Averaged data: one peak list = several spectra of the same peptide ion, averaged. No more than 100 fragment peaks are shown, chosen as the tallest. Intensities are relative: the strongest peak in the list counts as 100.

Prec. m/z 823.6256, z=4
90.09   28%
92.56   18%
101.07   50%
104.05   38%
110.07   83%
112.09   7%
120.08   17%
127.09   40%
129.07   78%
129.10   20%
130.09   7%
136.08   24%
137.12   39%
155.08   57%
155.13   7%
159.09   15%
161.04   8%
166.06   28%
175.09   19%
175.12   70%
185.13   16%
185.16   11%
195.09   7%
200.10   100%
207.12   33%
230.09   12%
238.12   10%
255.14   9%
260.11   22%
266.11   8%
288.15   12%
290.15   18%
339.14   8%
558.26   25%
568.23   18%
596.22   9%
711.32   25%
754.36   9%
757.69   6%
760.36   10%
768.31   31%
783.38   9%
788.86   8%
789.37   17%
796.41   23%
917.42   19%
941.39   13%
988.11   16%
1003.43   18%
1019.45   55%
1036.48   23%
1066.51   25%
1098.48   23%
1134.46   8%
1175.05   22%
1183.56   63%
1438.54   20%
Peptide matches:
1. GAAMGCSNPHPHGQIWANSFLPNEAEREDR: 90%
Modifications: none
Formula: C139H207N45O45S2
Matched intensity: 51%
Backbone bonds with an ion: 10 of 29
Source protein: Galactose-1-phosphate uridylyltransferase (galT, P09148)
Location: 155-184
Explained peaks: 101.07 [a2], 104.05 [M immonium], 110.07 [H immonium], 112.09 [R-NH3 immonium], 120.08 [F immonium], 129.07 [b2], 159.09 [W immonium], 161.04 [int GC], 175.12 [y1], 195.09 [int HG], 200.10 [b3], 260.11 [int AMG], 288.15 [y4^2], 290.15 [y2], 558.26 [y9^2], 788.86 [y13^2], 789.37 [y20^3], 917.42 [y15^2], 1066.51 [y18^2], 1098.48 [y9-NH3], 1175.05 [y20-NH3^2], 1183.56 [y20^2]

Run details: Material from Escherichia coli was analysed. Fragmentation technique: HCD.